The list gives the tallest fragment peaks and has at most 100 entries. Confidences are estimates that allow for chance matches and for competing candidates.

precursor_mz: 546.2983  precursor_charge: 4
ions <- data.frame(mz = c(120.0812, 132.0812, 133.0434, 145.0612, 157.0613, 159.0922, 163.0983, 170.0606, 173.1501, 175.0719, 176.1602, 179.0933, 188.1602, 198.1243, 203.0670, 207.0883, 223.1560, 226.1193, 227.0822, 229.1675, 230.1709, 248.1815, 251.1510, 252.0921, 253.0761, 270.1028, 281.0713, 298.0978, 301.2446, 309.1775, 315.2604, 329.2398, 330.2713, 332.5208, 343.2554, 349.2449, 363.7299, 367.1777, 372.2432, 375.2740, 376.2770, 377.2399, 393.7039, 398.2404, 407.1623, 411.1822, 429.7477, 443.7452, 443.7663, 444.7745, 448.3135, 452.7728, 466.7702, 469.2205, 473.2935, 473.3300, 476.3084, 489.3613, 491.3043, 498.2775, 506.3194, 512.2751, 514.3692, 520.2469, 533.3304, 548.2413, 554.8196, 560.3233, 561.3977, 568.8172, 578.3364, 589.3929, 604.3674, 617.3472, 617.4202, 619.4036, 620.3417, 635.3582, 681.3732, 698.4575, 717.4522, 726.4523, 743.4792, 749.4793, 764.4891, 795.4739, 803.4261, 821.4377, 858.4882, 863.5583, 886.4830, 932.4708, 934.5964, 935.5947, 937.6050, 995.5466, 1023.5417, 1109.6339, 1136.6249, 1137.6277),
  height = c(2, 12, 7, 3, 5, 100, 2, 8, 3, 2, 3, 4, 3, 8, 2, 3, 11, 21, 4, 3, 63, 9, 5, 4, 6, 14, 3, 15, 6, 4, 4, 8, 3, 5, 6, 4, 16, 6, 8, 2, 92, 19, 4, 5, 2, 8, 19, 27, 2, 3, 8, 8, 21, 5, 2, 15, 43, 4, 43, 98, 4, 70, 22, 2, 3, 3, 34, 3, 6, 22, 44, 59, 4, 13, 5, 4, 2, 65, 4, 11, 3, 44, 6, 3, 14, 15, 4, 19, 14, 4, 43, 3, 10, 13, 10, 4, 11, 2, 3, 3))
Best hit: [TMT6plex]-FVIHC[Carbamidomethyl]HIPQWGSDK[TMT6plex], very high, 99%
Mods: a TMT 6/10/11-plex tag on the N-terminus, carbamidomethylation on C5 and a TMT 6/10/11-plex tag on K14
Mass error: +3.7 ppm
Bond coverage: 13 of 13
Protein match: Core histone macro-H2A.2 (Macroh2a2, Q8CCK0)
Protein positions: 272-285
Residues the ladder does not order: none
Marked peaks: 376.2770 -> y1+, 491.3043 -> y2+, 578.3364 -> y3+, 635.3582 -> y4+, 821.4377 -> y5+, 377.2399 -> b1+, 476.3084 -> b2+, 589.3929 -> b3+, 726.4523 -> b4+, 363.7299 -> b4++, 886.4830 -> b5+, 443.7452 -> b5++, 1023.5417 -> b6+, 512.2751 -> b6++, 1136.6249 -> b7+, 568.8172 -> b7++, 617.3472 -> b8++, 681.3732 -> b9++, 473.2935 -> y2-H2O+, 560.3233 -> y3-H2O+, 309.1775 -> y4-H2O++, 803.4261 -> y5-H2O+, 932.4708 -> y6-NH3+, 349.2449 -> a1+, 448.3135 -> a2+, 561.3977 -> a3+, 698.4575 -> a4+, 858.4882 -> a5+, 995.5466 -> a6+, 145.0612 -> int. GS, 175.0719 -> int. SD-CO, 198.1243 -> int. PQ-CO, 203.0670 -> int. SD, 223.1560 -> int. IH-CO, 226.1193 -> int. PQ, 251.1510 -> int. IH, 270.1028 -> int. HC[Carbamidomethyl]-CO, 298.0978 -> int. HC[Carbamidomethyl], 411.1822 -> int. IHC[Carbamidomethyl], 469.2205 -> int. PQWG, 548.2413 -> int. IHC[Carbamidomethyl]H, 120.0812 -> Imm-F, 133.0434 -> Imm-C(cam), 159.0922 -> Imm-W, 230.1709 -> whole tag, 1137.6277 -> b7+ M+1

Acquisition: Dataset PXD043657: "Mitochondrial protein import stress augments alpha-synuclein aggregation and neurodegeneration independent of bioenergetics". The sample under study is from Mus musculus. The sample: material: spinal cord, Triton X-100 insoluble fraction; extract: 0.5% Triton X-100 insoluble fraction. Digestion protease: trypsin. Source instrument: Orbitrap Fusion Lumos.